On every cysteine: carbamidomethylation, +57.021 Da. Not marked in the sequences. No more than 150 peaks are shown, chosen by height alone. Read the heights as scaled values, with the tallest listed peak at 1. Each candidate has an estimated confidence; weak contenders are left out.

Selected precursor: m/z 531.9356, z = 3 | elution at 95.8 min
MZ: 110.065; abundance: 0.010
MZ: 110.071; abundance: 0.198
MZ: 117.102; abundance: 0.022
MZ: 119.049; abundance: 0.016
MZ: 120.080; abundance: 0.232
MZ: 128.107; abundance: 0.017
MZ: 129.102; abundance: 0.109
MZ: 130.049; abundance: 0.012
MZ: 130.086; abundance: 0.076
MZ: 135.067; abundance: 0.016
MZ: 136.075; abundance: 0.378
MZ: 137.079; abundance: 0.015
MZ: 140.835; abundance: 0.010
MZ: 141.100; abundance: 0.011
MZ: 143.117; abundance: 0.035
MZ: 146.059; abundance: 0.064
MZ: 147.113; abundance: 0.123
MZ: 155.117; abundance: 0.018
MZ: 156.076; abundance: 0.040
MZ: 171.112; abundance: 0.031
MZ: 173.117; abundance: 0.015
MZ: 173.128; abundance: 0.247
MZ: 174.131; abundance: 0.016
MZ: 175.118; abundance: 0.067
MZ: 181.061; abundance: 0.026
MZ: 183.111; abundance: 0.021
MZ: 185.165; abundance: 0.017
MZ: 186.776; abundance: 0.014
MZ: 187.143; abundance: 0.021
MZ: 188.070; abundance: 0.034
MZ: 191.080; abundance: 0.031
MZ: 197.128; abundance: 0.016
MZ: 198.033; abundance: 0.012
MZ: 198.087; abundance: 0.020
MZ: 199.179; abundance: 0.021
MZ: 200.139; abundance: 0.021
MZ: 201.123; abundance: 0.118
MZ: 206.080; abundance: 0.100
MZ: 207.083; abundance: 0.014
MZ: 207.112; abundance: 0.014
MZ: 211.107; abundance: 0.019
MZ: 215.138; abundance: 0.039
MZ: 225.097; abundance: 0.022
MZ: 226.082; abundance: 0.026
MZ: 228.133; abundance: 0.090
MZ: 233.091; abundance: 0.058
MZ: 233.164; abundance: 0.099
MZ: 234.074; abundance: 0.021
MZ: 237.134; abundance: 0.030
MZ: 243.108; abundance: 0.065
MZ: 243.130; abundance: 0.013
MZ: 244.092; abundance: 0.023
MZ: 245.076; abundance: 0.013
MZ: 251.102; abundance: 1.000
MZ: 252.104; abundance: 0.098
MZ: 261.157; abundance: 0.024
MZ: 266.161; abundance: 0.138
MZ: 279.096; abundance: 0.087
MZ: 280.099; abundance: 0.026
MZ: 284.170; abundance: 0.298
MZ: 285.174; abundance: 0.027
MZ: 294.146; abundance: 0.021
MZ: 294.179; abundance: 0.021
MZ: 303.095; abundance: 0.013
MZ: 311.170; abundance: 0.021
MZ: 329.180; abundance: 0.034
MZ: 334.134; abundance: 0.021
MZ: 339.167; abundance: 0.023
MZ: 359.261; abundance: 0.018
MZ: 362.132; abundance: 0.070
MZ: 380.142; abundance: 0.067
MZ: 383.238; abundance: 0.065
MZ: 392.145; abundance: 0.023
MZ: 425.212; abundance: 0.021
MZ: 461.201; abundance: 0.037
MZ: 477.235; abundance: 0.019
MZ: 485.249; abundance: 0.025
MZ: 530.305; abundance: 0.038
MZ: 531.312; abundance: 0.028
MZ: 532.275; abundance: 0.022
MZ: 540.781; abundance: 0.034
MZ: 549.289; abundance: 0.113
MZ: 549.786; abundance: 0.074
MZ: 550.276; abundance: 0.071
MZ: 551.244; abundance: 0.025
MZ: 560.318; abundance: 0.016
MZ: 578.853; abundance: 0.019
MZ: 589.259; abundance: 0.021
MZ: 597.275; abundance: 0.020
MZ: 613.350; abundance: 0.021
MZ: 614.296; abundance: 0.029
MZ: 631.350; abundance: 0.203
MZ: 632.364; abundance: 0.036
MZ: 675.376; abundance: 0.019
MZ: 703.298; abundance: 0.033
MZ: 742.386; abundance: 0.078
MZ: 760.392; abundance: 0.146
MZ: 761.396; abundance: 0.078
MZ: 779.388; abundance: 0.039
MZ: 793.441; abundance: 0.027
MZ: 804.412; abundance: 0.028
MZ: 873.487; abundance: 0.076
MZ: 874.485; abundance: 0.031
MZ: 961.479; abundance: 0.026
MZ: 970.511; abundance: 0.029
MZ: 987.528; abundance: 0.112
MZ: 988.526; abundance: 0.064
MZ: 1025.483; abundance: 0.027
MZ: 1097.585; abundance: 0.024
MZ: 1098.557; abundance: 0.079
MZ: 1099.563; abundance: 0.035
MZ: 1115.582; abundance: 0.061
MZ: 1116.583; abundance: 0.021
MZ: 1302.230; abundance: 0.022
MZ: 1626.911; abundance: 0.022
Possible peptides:
#1 DYTVQNLETFVHK	99%
Formula: C72H108N18O23 | Theoretical neutral mass: 1592.7835 Da | Precursor mass error: +0.9 ppm | Bonds covered: 11 of 12 | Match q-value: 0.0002 | Protein match: E3.1.3.5 (MEDL_55732, A0A8S3UCL2) | Protein's organism: Mytilus edulis | Order not shown by the fragments: D1-Y2
Peak identities: 110.071 H immonium | 120.080 F immonium | 129.102 y1-H2O+ | 130.086 y1-NH3+ | 136.075 Y immonium | 137.079 Y immonium M+1 | 147.113 y1+ | 173.128 int(TV-CO) | 174.131 int(TV-CO) M+1 | 183.111 int(TV-H2O) | 200.139 int(VQ-CO) | 201.123 int(TV) | 228.133 int(VQ) | 237.134 int(VH) | 243.108 int(QN) | 251.102 a2+ | 252.104 a2+ M+1 | 266.161 y2-H2O+ | 279.096 b2+ | 280.099 b2+ M+1 | 284.170 y2+ | 285.174 y2+ M+1 | 311.170 int(TVQ-H2O) | 329.180 int(TVQ) | 362.132 b3-H2O+ | 380.142 b3+ | 383.238 y3+ | 461.201 b4-H2O+ | 477.235 int(ETFV) | 485.249 int(TFVH) | 530.305 y4+ | 531.312 y4+ M+1 | 549.289 y9-H2O++ | 549.786 y9-H2O++ M+1 | 589.259 b5-H2O+ | 613.350 y5-H2O+ | 631.350 y5+ | 703.298 b6-H2O+ | 742.386 y6-H2O+ | 760.392 y6+ | 761.396 y6+ M+1 | 873.487 y7+ | 874.485 y7+ M+1 | 970.511 y8-NH3+ | 987.528 y8+ | 988.526 y8+ M+1 | 1097.585 y9-H2O+ | 1098.557 y9-NH3+ | 1099.563 y9-NH3+ M+1 | 1115.582 y9+ | 1116.583 y9+ M+1

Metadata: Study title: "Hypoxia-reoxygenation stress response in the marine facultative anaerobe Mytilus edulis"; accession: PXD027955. The material is from Mytilus edulis. Sample conditions: material: digestive gland mitochondria; extract: phosphoprotein enrichment; treatment: normoxic control. Enzymatic digestion was performed using trypsin. MS used: Q Exactive.